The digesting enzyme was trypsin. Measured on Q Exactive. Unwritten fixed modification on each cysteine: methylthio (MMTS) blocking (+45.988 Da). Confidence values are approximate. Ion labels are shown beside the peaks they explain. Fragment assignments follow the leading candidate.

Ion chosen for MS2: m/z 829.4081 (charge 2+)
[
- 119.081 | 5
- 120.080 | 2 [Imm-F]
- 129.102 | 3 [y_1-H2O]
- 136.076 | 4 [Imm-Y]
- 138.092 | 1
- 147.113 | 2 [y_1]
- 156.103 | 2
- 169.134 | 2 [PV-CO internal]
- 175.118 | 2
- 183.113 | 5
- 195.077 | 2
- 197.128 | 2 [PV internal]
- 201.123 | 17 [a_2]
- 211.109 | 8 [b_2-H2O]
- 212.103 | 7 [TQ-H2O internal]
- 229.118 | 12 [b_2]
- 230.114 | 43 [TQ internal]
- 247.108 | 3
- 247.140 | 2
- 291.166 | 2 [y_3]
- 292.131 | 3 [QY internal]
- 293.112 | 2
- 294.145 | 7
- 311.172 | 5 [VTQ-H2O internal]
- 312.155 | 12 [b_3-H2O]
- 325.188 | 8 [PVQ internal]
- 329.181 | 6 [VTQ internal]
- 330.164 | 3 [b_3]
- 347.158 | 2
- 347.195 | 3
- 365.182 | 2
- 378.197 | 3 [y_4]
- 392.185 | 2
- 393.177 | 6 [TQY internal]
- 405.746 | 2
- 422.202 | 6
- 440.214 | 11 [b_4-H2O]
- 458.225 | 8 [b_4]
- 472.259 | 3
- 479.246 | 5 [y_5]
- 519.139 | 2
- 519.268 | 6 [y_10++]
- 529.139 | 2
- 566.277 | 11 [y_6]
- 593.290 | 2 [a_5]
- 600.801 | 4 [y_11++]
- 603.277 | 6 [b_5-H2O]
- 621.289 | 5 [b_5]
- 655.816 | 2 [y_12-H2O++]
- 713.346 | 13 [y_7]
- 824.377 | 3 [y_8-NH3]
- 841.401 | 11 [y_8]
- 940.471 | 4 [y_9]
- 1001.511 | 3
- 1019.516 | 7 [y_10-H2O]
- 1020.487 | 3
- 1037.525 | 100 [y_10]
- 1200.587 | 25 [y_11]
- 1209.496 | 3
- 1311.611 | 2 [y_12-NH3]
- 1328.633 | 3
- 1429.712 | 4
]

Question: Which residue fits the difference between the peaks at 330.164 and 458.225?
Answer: A residue mass of 128.059, that of glutamine (Q), matches the observed gap of 128.061.

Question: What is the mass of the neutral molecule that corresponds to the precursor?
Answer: 1656.802 Da; that is (m/z − 1.00728) times 2.

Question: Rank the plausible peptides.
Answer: EVTQYPVQFSTSGSK (0.99)

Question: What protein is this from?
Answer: Apolipophorins (LOC103518760, A0A3Q0JGS1), residues 84 to 98.

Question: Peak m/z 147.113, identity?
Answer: That's y_1 at m/z 147.113, in other words the last residue (K), charge 1+.

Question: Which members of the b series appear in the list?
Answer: b2, b3, b4 and b5.

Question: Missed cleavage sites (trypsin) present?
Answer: Count: 0.